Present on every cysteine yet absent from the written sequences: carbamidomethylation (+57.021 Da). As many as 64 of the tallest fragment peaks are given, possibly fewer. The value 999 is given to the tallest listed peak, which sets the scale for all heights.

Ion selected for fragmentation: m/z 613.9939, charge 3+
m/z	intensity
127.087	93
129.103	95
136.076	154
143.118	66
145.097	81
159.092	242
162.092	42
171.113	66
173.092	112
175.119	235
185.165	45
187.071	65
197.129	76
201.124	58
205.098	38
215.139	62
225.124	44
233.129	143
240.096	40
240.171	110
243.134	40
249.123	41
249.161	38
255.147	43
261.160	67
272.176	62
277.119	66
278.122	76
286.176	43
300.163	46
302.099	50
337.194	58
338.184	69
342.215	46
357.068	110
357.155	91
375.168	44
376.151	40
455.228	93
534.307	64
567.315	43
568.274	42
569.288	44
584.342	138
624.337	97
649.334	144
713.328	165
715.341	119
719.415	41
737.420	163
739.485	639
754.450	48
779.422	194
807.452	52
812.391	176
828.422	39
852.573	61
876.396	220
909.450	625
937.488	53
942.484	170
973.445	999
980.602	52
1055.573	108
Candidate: K[Carbamyl]IGLELGLPYDM[Oxidation]LYR (0.80) / [Carbamyl]-KIGLELGLPYDM[Oxidation]LYR (0.05)
These differ only in where the modification sits.
Assigned peaks for the first candidate:
127.087	93	?
129.103	95	?
136.076	154	imm. Y
143.118	66	?
145.097	81	?
159.092	242	?
162.092	42	?
171.113	66	?
173.092	112	?
175.119	235	y1
185.165	45	?
187.071	65	?
197.129	76	?
201.124	58	?
205.098	38	?
215.139	62	?
225.124	44	?
233.129	143	?
240.096	40	?
240.171	110	?
243.134	40	?
249.123	41	?
249.161	38	?
255.147	43	?
261.160	67	?
272.176	62	?
277.119	66	?
278.122	76	?
286.176	43	?
300.163	46	?
302.099	50	?
337.194	58	?
338.184	69	y2
342.215	46	b3
357.068	110	?
357.155	91	?
375.168	44	?
376.151	40	internal PYD
455.228	93	?
534.307	64	y4-CH4SO
567.315	43	b5-NH3
568.274	42	?
569.288	44	?
584.342	138	b5
624.337	97	?
649.334	144	y5-CH4SO
713.328	165	y5
715.341	119	?
719.415	41	?
737.420	163	b7-NH3
739.485	639	?
754.450	48	b7
779.422	194	?
807.452	52	?
812.391	176	y6-CH4SO
828.422	39	?
852.573	61	?
876.396	220	y6
909.450	625	y7-CH4SO
937.488	53	?
942.484	170	?
973.445	999	y7
980.602	52	?
1055.573	108	?

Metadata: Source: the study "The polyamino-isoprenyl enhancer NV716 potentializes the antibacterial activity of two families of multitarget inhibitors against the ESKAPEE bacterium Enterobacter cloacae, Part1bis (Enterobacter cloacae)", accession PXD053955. The sample was taken from Enterobacter cloacae. The peptides result from digestion with trypsin. Spectrometer: Q Exactive Plus. Multiply charged fragments may be listed at their singly charged m/z, since the data were charge-deconvoluted.